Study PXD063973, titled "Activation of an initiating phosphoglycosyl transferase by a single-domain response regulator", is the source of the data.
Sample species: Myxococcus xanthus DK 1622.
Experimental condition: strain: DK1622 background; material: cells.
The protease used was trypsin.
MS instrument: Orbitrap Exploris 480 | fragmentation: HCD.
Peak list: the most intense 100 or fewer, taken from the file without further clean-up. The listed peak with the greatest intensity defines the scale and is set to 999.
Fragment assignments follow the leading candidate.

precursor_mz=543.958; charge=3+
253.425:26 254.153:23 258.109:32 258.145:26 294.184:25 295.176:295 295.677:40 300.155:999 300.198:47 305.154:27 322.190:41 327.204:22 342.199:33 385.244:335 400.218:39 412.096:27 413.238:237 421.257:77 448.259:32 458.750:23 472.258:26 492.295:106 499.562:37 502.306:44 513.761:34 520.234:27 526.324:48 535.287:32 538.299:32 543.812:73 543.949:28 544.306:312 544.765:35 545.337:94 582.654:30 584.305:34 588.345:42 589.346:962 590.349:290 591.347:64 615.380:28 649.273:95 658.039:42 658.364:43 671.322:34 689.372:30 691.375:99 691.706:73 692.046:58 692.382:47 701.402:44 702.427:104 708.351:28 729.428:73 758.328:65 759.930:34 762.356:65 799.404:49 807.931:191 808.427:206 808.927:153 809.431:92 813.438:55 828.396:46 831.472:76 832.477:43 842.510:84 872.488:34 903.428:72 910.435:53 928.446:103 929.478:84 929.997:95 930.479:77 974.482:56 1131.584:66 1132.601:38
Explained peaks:
m/z 258.145: b3
m/z 295.176: y5 2+
m/z 295.677: y5 2+ iso1
m/z 322.190: y2
m/z 421.257: y3
m/z 492.295: y4
m/z 538.299: b7-H2O
m/z 589.346: y5
m/z 590.349: y5 iso1
m/z 702.427: y6
m/z 799.404: b9
m/z 831.472: y7
m/z 832.477: y7 iso1
m/z 910.435: b10-H2O
m/z 928.446: b10
m/z 1131.584: y10
Proposed sequence: AVSAGLGDQELPAVFR, 99%
Modifications: none; Order not fixed by the main ion series: A1-S3, A4-L6, G7-Q9, F15-R16